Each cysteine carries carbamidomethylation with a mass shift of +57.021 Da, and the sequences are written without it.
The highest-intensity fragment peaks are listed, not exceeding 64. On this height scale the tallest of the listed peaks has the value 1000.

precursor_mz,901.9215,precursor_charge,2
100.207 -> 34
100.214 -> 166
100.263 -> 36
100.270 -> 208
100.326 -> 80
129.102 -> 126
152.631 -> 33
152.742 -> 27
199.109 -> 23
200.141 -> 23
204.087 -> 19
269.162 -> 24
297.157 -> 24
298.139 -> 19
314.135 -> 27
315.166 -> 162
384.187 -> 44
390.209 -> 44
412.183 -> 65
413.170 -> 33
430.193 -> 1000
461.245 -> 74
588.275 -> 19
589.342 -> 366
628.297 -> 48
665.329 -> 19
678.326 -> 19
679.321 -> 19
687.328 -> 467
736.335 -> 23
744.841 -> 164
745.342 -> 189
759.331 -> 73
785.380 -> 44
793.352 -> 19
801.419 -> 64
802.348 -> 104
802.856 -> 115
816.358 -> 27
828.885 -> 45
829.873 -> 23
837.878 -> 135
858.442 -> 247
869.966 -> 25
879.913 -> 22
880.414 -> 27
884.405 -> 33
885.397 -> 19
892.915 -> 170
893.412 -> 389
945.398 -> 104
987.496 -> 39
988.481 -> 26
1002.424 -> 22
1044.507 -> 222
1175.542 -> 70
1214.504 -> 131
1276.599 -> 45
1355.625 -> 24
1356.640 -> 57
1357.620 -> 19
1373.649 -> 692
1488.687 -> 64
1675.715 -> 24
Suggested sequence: KADDPTMGEGPDKARSQ - 99%
Modifications: none
Precursor mass error: +1.1 ppm
Explained intensity: 84%
Bond coverage: 15 of 16
Species: Homo sapiens
Measured neutral mass: 1801.828 Da
Peptide ends: one end was not made by the enzyme
Stretches of unproven order: P11-D12
Peak identities: {"int(PT)": 199.109, "b2+": 200.141, "b3-H2O+": 297.157, "b3-NH3+": 298.139, "int(DPT)": 314.135, "b3+": 315.166, "y3+": 390.209, "b4-H2O+": 412.183, "b4-NH3+": 413.170, "b4+": 430.193, "y4+": 461.245, "y11++": 588.275, "y5+": 589.342, "b6+": 628.297, "y13-H2O++": 678.326, "y13++": 687.328, "y14-NH3++": 736.335, "y14++": 744.841, "y14++ 13C": 745.342, "b7+": 759.331, "b15++": 785.380, "y15-H2O++": 793.352, "y7+": 801.419, "y15++": 802.348, "y15++ 13C": 802.856, "b8+": 816.358, "b16++": 828.885, "y16++": 837.878, "y8+": 858.442, "parent-H2O++": 892.915, "parent-NH3++": 893.412, "b9+": 945.398, "y9+": 987.496, "b10+": 1002.424, "y10+": 1044.507, "y11+": 1175.542, "b12+": 1214.504, "y12+": 1276.599, "y13-H2O+": 1355.625, "y13-NH3+": 1356.640, "y13+": 1373.649, "y14+": 1488.687}

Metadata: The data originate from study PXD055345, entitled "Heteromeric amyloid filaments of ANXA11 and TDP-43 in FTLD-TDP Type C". The biological material was derived from Homo sapiens. Sample details: material: prefrontal cortex, sarkosyl-insoluble filament extract; clinical group: FTLD-TDP type C; extract: sarkosyl-insoluble, chymotrypsin digest; fraction: 1. Proteins were subjected to digestion with chymotrypsin. Setup: Q Exactive Plus, HCD.